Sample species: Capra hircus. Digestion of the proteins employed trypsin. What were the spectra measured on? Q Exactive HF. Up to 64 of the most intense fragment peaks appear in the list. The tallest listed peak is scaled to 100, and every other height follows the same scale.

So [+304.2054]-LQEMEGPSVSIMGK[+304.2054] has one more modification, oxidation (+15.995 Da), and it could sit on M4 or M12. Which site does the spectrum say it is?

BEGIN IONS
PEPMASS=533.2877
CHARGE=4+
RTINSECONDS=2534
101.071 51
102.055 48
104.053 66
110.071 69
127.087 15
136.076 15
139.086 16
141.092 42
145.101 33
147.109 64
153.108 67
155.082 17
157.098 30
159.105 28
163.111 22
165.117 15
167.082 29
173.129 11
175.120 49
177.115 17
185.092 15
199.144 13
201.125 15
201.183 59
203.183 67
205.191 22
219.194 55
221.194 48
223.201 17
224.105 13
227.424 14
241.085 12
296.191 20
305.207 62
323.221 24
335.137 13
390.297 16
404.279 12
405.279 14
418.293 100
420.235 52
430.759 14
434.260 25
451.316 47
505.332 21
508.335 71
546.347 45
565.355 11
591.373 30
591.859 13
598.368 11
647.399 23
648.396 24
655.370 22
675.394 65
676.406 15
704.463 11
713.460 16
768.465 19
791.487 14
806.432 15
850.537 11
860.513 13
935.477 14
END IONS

The modification is placed on M12, which gives [+304.2054]-LQEMEGPSVSIM[+15.9949]GK[+304.2054]. The ion evidence from y3+ at 655.370, b4+ at 806.432 and b5+ at 935.477 matches a modified M12 and not a modification on M4.

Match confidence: 99%
Peak annotations: 101.07: Q immonium, 102.06: E immonium, 104.05: M immonium, 390.30: a1+, 418.29: b1+, 451.32: y1+, 508.34: y2+, 546.35: b2+, 591.37: y3-CH4SO+, 647.40: a3+, 655.37: y3+, 675.39: b3+, 791.49: y5-CH4SO+, 806.43: b4+, 935.48: b5+